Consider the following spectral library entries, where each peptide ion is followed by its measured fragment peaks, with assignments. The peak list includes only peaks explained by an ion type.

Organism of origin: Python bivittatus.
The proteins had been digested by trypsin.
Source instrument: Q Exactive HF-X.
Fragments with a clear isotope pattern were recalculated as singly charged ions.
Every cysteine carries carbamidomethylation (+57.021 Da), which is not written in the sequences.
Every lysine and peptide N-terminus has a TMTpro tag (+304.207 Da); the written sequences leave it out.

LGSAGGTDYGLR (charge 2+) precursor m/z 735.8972
<peaks>
[112.0872, 2] Imm-R-17,
[136.0756, 8] Imm-Y,
[143.1178, 2] internal GL-28,
[157.1083, 1] y1-18,
[158.0923, 6] y1-17,
[171.1129, 2] internal GL,
[175.1189, 26] y1,
[221.0919, 2] internal YG,
[271.1763, 4] y2-17,
[288.2027, 2] y2,
[305.2143, 16] whole tag,
[328.1979, 5] y3-17,
[334.1758, 1] internal YGL,
[336.1187, 1] internal DYG,
[345.2245, 5] y3,
[390.3035, 14] a1,
[418.2985, 25] b1,
[475.3199, 5] b2,
[490.2761, 1] y4-18,
[491.2613, 6] y4-17,
[508.2881, 100] y4,
[534.3580, 2] a3,
[562.3525, 6] b3,
[605.3945, 1] a4,
[606.2861, 2] y5-17,
[615.3809, 1] b4-18,
[623.3155, 3] y5,
[633.3897, 5] b4,
[690.4112, 4] b5,
[747.4312, 3] b6,
[781.3849, 2] y7,
[838.4053, 5] y8,
[848.4798, 2] b7,
[909.4435, 4] y9,
[945.4964, 3] b8-18,
[963.5069, 21] b8,
[996.4751, 5] y10,
[1036.4673, 2] y11-17,
[1053.4935, 20] y11,
[1126.5688, 3] b9,
[1183.5908, 5] b10,
[1470.7841, 91] p
</peaks>
Conf.: 0.99

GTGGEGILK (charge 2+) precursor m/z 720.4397
<peaks>
[305.2145, 17] whole tag,
[334.2402, 2] a1,
[362.2361, 13] b1,
[435.2895, 3] a2,
[451.3203, 44] y1,
[463.2838, 8] b2,
[520.3060, 6] b3,
[564.4041, 27] y2,
[577.3270, 8] b4,
[677.4883, 5] y3,
[678.3735, 8] a5,
[706.3693, 19] b5,
[734.5106, 18] y4,
[763.3912, 29] b6,
[848.4807, 18] a7,
[858.4657, 2] b7-18,
[863.5524, 3] y5,
[876.4754, 37] b7,
[920.5753, 5] y6,
[961.5651, 2] a8,
[971.5505, 1] b8-18,
[977.5958, 10] y7,
[989.5590, 26] b8,
[1078.6443, 5] y8,
[1439.8718, 100] p
</peaks>
Conf.: 0.99

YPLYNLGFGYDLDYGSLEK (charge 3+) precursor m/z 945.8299
<peaks>
[120.0810, 35] Imm-F,
[136.0757, 57] Imm-Y,
[177.1025, 3] internal GF-28,
[183.1491, 3] internal PL-28,
[193.0975, 5] internal GY-28,
[200.1396, 4] internal NL-28,
[201.1237, 5] internal SL,
[205.0974, 6] internal GF,
[211.1443, 4] internal PL,
[221.0919, 8] internal GY,
[228.1342, 11] internal NL,
[229.1186, 6] internal DL,
[262.1186, 6] internal GFG,
[278.1136, 16] internal YN,
[279.0973, 7] internal YD,
[285.1561, 6] internal NLG,
[305.2144, 16] whole tag,
[336.1187, 16] internal GYD,
[344.1457, 6] internal DLD,
[421.2086, 3] internal YGSL,
[440.2823, 10] a1,
[449.2025, 3] internal GYDL,
[451.3199, 99] y1,
[468.2777, 99] b1,
[483.1874, 7] internal FGYD,
[488.2504, 7] internal PLYN,
[507.2097, 5] internal YDLD,
[562.3516, 10] y2-18,
[565.3340, 3] b2,
[580.3626, 86] y2,
[650.4197, 6] a3,
[678.4140, 71] b3,
[693.4468, 31] y3,
[780.4789, 29] y4,
[813.4830, 3] a4,
[819.4895, 7] y5-18,
[837.5004, 70] y5,
[841.4783, 60] b4,
[955.5202, 100] b5,
[1000.5629, 29] y6,
[1068.6040, 58] b6,
[1097.5820, 3] y7-18,
[1108.6021, 13] b7-17,
[1115.5889, 26] y7,
[1125.6263, 64] b7,
[1228.6715, 18] y8,
[1244.6963, 7] a8,
[1272.6917, 18] b8,
[1329.7152, 13] b9,
[1343.6997, 13] y9,
[1590.7812, 6] b11-17,
[1607.8041, 5] b11
</peaks>
Conf.: 0.99

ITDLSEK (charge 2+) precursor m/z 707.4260
<peaks>
[305.2143, 23] whole tag,
[390.3035, 17] a1,
[418.2984, 30] b1,
[451.3199, 23] y1,
[519.3466, 7] b2,
[562.3511, 1] y2-18,
[580.3629, 9] y2,
[616.3615, 1] b3-18,
[634.3731, 35] b3,
[667.3947, 17] y3,
[719.4619, 2] a4,
[747.4570, 14] b4,
[762.4683, 1] y4-18,
[780.4786, 22] y4,
[816.4799, 2] b5-18,
[834.4894, 9] b5,
[895.5060, 8] y5,
[935.5359, 2] a6,
[945.5206, 3] b6-18,
[963.5327, 10] b6,
[978.5397, 1] y6-18,
[996.5532, 21] y6,
[1413.8438, 100] p
</peaks>
Conf.: 0.99

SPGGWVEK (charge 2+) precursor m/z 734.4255
<peaks>
[212.1028, 5] internal PGG,
[305.2143, 24] whole tag,
[364.2513, 16] a1,
[392.2463, 69] b1,
[398.1829, 8] internal PGGW,
[451.3197, 37] y1,
[497.2506, 5] internal PGGWV,
[546.3214, 3] b3,
[562.3513, 2] y2-18,
[580.3627, 25] y2,
[603.3416, 7] b4,
[626.2931, 5] internal PGGWVE,
[679.4307, 18] y3,
[761.4271, 9] a5,
[789.4213, 15] b5,
[860.4966, 3] a6,
[865.5120, 5] y4,
[888.4899, 14] b6,
[904.5201, 4] y5-18,
[922.5333, 4] y5,
[979.5540, 6] y6,
[989.5363, 2] a7,
[1017.5308, 13] b7,
[1058.5950, 2] y7-18,
[1076.6060, 60] y7,
[1467.8466, 100] p
</peaks>
Conf.: 0.99

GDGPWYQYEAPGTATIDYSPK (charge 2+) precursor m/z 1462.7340
<peaks>
[136.0756, 2] Imm-Y,
[238.1185, 1] internal PGT-18,
[256.1290, 1] internal PGT,
[284.1391, 1] internal PW,
[305.2142, 7] whole tag,
[327.1661, 2] internal APGT,
[362.2357, 5] b1,
[428.2134, 1] internal PGTAT,
[451.3198, 12] y1,
[477.2627, 41] b2,
[534.2843, 9] b3,
[548.3727, 100] y2,
[617.3946, 3] y3-18,
[631.3367, 2] b4,
[635.4047, 28] y3,
[780.4586, 2] y4-18,
[789.4214, 12] a5,
[798.4680, 27] y4,
[799.4075, 1] b5-18,
[817.4165, 20] b5,
[913.4950, 18] y5,
[952.4847, 11] a6,
[980.4798, 22] b6,
[1026.5782, 5] y6,
[1080.5430, 4] a7,
[1090.5270, 1] b7-18,
[1108.5380, 25] b7,
[1127.6267, 7] y7,
[1198.6637, 5] y8,
[1243.6069, 4] a8,
[1271.6014, 12] b8,
[1299.7039, 1] y9,
[1356.7354, 2] y10,
[1372.6500, 4] a9,
[1382.6299, 2] b9-18,
[1400.6443, 28] b9,
[1435.7772, 3] y11-18,
[1443.6836, 2] a10,
[1453.7871, 27] y11,
[1454.2300, 1] p-17^2,
[1471.6812, 29] b10,
[1506.8140, 1] y12-18,
[1524.8231, 8] y12,
[1653.8663, 3] y13,
[1726.8062, 1] b13,
[1797.8372, 1] b14,
[1816.9338, 3] y14,
[1898.8802, 1] b15,
[1927.9635, 1] y15-17,
[2127.0005, 2] b17,
[2290.0598, 1] b18,
[2448.2034, 1] y19,
[2924.4624, 8] p
</peaks>
Conf.: 0.99